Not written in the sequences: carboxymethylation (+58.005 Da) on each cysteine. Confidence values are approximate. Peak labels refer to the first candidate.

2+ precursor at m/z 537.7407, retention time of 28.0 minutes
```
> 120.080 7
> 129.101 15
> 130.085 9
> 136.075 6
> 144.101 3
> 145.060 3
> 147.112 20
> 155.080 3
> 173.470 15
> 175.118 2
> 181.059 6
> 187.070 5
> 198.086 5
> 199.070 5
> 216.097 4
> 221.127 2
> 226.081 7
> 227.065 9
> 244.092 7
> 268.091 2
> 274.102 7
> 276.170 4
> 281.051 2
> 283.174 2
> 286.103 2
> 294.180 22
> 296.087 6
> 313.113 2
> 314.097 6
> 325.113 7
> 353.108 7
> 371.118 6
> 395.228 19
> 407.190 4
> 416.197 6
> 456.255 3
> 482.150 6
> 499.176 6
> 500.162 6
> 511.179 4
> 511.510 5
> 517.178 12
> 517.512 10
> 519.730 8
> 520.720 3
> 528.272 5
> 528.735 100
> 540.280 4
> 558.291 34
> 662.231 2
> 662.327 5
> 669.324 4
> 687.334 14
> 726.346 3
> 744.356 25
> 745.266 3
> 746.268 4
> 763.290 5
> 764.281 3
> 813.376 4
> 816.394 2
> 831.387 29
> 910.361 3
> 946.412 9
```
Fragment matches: y1 (147.112), y2 (294.180), y3 (395.228), y4 (558.291), y5 (687.334), y6 (744.356), y7 (831.387), y7++ (416.197), y8 (946.412), b2 (244.092), y1-H2O (129.101), y1-NH3 (130.085), y2-H2O (276.170), y4-H2O (540.280), y5-H2O (669.324), y6-H2O (726.346), y7-H2O (813.376), y7-H2O++ (407.190), b2-H2O (226.081), b2-NH3 (227.065), b3-H2O (313.113), b3-NH3 (314.097), b4-NH3 (371.118), b5-H2O (499.176), b5-NH3 (500.162), b7-H2O (763.290), b8-H2O (910.361), a2 (216.097), prec-H2O++ (528.735), int SG (145.060), int GE (187.070), int SGE (274.102), imm F (120.080), imm Y (136.075)
Top hit: QDSGEYTFK (0.99)
Mods: none
Share of listed intensity explained: 74%
Bonds covered: 8 of 8
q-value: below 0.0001

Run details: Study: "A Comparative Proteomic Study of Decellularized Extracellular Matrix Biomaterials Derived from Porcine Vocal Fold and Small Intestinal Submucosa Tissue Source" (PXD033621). Organism of origin: Sus scrofa. Conditions of this sample: material: vocal fold; treatment: decellularized. The enzyme used for digestion was trypsin. Instrument used: Orbitrap Fusion.